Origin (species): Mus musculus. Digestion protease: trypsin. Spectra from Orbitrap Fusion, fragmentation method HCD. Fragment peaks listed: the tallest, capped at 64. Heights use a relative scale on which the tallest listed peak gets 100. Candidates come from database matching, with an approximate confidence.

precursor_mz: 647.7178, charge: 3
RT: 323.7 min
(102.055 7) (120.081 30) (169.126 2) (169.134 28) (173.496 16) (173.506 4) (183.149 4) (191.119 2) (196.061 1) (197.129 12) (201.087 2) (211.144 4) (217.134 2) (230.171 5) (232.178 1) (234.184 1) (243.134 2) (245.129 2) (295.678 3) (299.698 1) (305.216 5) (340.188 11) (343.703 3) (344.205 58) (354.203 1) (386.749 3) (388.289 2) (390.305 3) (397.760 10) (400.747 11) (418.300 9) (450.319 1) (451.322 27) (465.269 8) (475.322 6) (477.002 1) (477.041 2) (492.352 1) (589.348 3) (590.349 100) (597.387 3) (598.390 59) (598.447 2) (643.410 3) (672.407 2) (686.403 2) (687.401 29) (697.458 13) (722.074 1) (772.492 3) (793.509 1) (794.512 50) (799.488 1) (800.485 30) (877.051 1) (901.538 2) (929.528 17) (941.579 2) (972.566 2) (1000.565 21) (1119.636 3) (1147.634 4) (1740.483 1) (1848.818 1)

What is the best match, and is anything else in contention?
[TMTpro]-LGDPLEAFPVFK[TMTpro]
Assignment confidence: 99%

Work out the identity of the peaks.
102.06 [immonium E] | 120.08 [immonium F] | 169.13 [internal-PV-CO] | 183.15 [internal-PL-CO] | 197.13 [internal-PV] | 201.09 [internal-EA] | 211.14 [internal-PL] | 217.13 [internal-FP-CO] | 243.13 [internal-LE] | 245.13 [internal-FP] | 299.70 [y(2)²⁺] | 305.22 [whole tag] | 340.19 [internal-PLE] | 390.31 [a(1)] | 397.76 [y(4)²⁺] | 418.30 [b(1)] | 451.32 [y(1)] | 475.32 [b(2)] | 590.35 [b(3)] | 598.39 [y(2)] | 687.40 [b(4)] | 697.46 [y(3)] | 772.49 [a(5)] | 794.51 [y(4)] | 800.49 [b(5)] | 901.54 [a(6)] | 929.53 [b(6)] | 941.58 [y(5)] | 972.57 [a(7)] | 1000.57 [b(7)] | 1119.64 [a(8)] | 1147.63 [b(8)]

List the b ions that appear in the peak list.
b1, b2, b3, b4, b5, b6, b7 and b8.

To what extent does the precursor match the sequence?
The error is +2.4 ppm, given a calculated m/z of 647.7162.

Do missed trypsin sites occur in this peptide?
There are none.